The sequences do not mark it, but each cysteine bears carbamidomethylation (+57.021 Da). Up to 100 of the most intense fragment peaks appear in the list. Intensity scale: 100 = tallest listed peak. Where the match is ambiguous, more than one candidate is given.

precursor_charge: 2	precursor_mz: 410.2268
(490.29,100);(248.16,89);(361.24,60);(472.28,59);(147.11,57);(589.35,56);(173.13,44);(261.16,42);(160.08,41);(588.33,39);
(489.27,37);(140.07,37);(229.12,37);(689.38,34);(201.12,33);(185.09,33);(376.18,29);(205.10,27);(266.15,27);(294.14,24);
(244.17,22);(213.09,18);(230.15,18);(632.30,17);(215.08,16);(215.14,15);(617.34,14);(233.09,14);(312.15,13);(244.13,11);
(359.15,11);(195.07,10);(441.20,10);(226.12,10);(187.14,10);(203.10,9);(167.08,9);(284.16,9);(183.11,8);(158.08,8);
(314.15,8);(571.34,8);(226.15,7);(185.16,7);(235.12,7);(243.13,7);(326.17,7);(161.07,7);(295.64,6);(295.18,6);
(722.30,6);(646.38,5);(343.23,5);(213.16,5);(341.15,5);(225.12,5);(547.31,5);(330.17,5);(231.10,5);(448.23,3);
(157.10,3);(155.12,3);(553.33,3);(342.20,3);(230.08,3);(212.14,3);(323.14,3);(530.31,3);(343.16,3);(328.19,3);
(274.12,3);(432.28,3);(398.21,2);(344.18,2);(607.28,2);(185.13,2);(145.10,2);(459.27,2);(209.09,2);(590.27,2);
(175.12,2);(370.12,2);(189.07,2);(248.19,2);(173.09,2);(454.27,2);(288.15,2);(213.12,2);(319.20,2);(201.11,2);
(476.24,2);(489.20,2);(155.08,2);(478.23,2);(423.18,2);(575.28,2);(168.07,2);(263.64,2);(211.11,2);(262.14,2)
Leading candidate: ETVELTK [good]
Precursor mass error: +0.6 ppm; Backbone bonds with an ion: 5 of 6; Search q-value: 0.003; Precursor neutral mass: 818.439 Da; Residues whose order the peaks leave open: E1-T2
Fragment ions: y1 147.11, y2 248.16, y3 361.24, y4 490.29, y5 589.35, y5(2+) 295.18, b2 231.10, b3 330.17, y2-18 230.15, y3-18 343.23, y4-18 472.28, y5-18 571.34, b2-18 213.09, b3-18 312.15, b4-18 441.20, a2 203.10, internal ELT-18 326.17, internal VEL 342.20, internal ELT 344.18

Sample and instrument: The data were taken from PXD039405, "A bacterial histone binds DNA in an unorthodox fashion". Recorded for this sample: organism: Bdellovibrio bacteriovorus; material: cells; extract: whole cell extract; method: Q Exactive, HCD, 120 min gradient. The digest was prepared with trypsin. The data were collected using HCD fragmentation.